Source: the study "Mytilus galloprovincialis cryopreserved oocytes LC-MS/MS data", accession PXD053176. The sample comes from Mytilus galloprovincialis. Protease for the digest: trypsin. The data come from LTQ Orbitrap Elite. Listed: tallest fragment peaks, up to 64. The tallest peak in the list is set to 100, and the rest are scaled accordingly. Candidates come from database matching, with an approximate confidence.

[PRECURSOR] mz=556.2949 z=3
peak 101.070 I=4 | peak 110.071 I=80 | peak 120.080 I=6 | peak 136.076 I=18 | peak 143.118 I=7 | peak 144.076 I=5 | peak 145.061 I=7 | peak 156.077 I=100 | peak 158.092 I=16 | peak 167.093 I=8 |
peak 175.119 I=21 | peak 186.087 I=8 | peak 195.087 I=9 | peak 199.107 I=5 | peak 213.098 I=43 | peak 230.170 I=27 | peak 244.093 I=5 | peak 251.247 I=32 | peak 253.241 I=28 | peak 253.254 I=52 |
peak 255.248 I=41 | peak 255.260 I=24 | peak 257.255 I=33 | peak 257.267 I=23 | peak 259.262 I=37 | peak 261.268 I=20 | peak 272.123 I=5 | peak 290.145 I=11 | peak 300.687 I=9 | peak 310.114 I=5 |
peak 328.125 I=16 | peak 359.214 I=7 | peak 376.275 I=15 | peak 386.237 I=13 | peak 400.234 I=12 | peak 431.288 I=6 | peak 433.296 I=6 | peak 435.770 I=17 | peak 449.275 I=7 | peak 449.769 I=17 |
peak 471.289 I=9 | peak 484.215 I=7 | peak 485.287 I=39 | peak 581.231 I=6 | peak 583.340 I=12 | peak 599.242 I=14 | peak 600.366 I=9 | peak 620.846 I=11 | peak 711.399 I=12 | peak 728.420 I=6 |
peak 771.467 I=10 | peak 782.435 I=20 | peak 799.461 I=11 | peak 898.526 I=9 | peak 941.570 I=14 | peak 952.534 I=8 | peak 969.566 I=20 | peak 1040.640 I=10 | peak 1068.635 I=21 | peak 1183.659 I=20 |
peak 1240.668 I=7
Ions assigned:
  156.077 y1
  213.098 y2
  328.125 y3
  484.215 y5
  599.242 y6
  600.366 b3
  300.687 b3(2+)
  728.420 b4
  799.461 b5
  400.234 b5(2+)
  898.526 b6
  449.769 b6(2+)
  969.566 b7
  485.287 b7(2+)
  1068.635 b8
  1183.659 b9
  620.846 b10(2+)
  195.087 y2-H2O
  310.114 y3-H2O
  583.340 b3-NH3
  711.399 b4-NH3
  782.435 b5-NH3
  952.534 b7-NH3
  771.467 a5
  941.570 a7
  1040.640 a8
  244.093 internal-DQ
  272.123 internal-VN(+0.98)G
  101.070 Imm-Q
  110.071 Imm-H
  230.170 tag ion
Assignment: (+229.16)-VRDQAVAVN(+0.98)GVN(+0.98)GH
Certainty: 99%
Modifications: a TMT 6/10/11-plex tag on the N-terminus, deamidation on N9 and deamidation on N12
Calculated monoisotopic mass: 1665.8637 Da
Bonds covered: 11 of 13
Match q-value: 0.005
Source protein: Phosphoribosylaminoimidazole carboxylase / phosphoribosylaminoimidazole-succinocarboxamide synthase (MGAL_10B064041, A0A8B6DDU4)
Organism: Mytilus galloprovincialis
Stretches of unproven order: V1-D3